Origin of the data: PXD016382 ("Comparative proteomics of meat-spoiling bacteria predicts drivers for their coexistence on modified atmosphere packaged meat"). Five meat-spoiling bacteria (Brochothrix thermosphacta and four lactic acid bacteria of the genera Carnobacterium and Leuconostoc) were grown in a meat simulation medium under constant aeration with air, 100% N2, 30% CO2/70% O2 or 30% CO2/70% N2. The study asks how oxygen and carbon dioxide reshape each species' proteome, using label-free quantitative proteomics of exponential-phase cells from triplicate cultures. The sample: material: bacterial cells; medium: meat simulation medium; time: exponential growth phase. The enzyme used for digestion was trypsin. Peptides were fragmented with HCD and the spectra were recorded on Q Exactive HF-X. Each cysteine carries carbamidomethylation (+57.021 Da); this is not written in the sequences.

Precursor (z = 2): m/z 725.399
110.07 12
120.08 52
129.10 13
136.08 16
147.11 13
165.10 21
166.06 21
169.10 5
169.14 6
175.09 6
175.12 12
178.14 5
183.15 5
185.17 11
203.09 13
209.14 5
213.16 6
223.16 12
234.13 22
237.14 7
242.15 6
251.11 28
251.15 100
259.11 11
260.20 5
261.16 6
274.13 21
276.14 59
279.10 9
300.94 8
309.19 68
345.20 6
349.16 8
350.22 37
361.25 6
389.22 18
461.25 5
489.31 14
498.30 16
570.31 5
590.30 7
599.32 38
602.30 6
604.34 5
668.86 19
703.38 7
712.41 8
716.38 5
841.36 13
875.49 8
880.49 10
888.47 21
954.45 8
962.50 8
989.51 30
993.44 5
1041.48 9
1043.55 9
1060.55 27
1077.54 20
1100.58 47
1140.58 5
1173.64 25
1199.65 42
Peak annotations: 147.11 (y1) | 260.20 (y2) | 361.25 (y3) | 489.31 (y5) | 604.34 (y6) | 880.49 (y8) | 1043.55 (y9) | 1100.58 (y10) | 1199.65 (y11) | 668.86 (y12^2+) | 251.15 (b2) | 350.22 (b3) | 570.31 (b5) | 129.10 (y1-18) | 223.16 (a2) | 110.07 (imm(H)) | 136.08 (imm(Y))
Possible sequences:
1) LHVGYYLDGATLK, 0.99
Modifications: none | Elemental formula: C68H104N16O19 | Monoisotopic mass: 1448.7664 Da | Matched intensity: 34% | Backbone bonds with an ion: 10 of 12 | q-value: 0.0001 | Residues whose order the peaks leave open: Y6-L7, G9-A10